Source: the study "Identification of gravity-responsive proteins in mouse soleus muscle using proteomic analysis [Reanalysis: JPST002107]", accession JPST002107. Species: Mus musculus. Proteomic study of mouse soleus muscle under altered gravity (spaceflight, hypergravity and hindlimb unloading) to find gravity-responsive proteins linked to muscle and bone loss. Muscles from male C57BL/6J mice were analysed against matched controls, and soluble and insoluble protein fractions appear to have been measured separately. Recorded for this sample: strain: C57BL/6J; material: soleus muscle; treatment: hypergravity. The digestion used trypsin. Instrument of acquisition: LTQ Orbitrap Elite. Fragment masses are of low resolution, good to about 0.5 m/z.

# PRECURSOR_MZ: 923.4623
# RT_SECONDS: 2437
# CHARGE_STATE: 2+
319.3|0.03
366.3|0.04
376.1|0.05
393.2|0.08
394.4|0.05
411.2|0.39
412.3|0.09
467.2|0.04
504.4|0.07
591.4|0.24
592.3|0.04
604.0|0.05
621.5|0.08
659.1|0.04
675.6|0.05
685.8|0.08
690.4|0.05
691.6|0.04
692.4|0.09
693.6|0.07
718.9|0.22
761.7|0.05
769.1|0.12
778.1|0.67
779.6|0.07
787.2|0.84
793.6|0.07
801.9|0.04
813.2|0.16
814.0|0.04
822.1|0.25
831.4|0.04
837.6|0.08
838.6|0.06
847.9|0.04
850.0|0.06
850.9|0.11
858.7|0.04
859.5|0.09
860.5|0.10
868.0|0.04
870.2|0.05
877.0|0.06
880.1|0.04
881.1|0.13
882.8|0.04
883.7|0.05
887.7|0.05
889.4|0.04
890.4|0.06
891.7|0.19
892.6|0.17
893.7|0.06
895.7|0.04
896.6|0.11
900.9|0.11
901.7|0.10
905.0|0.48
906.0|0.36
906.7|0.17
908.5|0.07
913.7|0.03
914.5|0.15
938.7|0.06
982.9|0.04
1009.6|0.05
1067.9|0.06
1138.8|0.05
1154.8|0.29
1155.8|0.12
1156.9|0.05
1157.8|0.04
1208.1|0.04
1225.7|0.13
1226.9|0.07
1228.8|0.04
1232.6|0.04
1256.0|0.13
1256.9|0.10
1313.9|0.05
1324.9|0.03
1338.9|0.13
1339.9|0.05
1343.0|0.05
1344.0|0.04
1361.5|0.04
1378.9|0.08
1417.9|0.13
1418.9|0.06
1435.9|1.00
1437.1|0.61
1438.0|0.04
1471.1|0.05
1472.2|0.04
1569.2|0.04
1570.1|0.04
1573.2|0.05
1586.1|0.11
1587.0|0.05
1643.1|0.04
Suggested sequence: C[+57.0215]LHPLASETFVSKD[+57.0215]GK (40%); or C[+57.0215]LHPLASETFVSK[+57.0215]DGK (20%); or C[+57.0215]LHPLASETFVSKDGK[+57.0215] (15%)
The peaks do not settle the modification site.
Observed mass: 1844.910 Da
Peak annotations for the leading candidate: 376.1 [y3] | 393.2 [b3-H2O] | 411.2 [b3] | 412.3 [b3 isotope] | 504.4 [y4] | 591.4 [y5] | 592.3 [y5 isotope] | 621.5 [b5] | 690.4 [y6] | 692.4 [b6] | 778.1 [y14-H2O 2+] | 779.6 [b7] | 787.2 [y14 2+] | 822.1 [b14 2+] | 837.6 [y7] | 850.9 [b15 2+] | 890.4 [b8-H2O] | 908.5 [b8] | 914.5 [precursor-H2O 2+] | 938.7 [y8] | 1009.6 [b9] | 1154.8 [y10] | 1155.8 [y10 isotope] | 1225.7 [y11] | 1256.0 [b11] | 1256.9 [b11 isotope] | 1338.9 [y12] | 1339.9 [y12 isotope] | 1417.9 [y13-H2O] | 1435.9 [y13] | 1437.1 [y13 isotope]